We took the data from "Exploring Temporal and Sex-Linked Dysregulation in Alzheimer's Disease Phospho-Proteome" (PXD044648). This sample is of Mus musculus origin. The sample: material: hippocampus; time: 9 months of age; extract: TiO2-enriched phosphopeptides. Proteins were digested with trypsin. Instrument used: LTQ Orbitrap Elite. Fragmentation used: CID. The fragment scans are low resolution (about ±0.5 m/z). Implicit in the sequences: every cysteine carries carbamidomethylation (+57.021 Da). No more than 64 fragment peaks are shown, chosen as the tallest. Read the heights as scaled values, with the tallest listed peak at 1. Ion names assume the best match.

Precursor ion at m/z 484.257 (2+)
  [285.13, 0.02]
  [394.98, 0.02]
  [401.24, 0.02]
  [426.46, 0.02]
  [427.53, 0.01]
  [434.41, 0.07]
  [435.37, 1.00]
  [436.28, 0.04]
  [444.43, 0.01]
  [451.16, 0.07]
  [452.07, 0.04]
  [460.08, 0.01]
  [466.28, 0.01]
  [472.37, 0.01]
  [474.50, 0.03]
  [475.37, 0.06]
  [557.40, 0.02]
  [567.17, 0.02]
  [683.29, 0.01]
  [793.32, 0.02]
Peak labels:
b2	285.13
y3	401.24
precursor-H3PO4++	435.37
precursor-H2O++	475.37
b4	567.17
Sequence: RKS(+79.97)DLLR
Confidence: firm
Formula: C37H71N14O14P
Protein match: BTB/POZ domain-containing protein KCTD16 (Kctd16, Q5DTY9)
Position in protein: 360-366
Taxon: Mus musculus
Stretches of unproven order: R1-K2, S3-D4, L5-R7